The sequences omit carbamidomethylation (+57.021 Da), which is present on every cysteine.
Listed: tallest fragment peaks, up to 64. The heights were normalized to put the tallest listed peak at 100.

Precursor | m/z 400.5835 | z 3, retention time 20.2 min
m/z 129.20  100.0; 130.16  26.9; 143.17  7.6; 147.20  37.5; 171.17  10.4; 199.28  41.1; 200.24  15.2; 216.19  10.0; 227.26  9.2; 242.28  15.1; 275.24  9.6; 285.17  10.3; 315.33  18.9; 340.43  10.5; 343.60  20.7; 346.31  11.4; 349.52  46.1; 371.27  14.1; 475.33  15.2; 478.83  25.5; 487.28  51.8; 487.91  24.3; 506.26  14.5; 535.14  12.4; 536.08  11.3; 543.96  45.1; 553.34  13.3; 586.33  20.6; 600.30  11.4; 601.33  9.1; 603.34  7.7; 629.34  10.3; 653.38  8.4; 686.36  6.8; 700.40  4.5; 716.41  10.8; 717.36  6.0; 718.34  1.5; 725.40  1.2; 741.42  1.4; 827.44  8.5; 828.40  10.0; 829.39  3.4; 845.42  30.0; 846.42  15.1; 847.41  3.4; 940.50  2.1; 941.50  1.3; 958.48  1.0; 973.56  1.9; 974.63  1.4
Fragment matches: 129.20 (y1-H2O) | 147.20 (y1) | 199.28 (a2) | 227.26 (b2) | 275.24 (y2) | 346.31 (y3) | 475.33 (y4) | 487.28 (y8++) | 543.96 (y9++) | 586.33 (y5-NH3) | 603.34 (y5) | 716.41 (y6) | 717.36 (y6 M+1) | 725.40 (b6) | 845.42 (y7) | 846.42 (y7 M+1) | 973.56 (y8) | 974.63 (y8 M+1)
Potential peptides: {"LLKEIQEAKK": "99%"}
Chemical formula: C54H98N14O16 | Monoisotopic mass: 1198.7285 Da | Bond coverage: 9 of 9 | Source protein: Rho guanine nucleotide exchange factor 12 (Arhgef12, Q8R4H2) | Residues: 235-244 | Organism: Mus musculus | Residues the ladder does not order: none

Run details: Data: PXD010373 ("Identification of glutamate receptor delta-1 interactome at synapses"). The sample was prepared from Mus musculus. The proteins underwent trypsin digestion. Spectra were recorded on Orbitrap Fusion Lumos using HCD fragmentation. Fragments were measured at unit resolution, so match them within 0.5 m/z.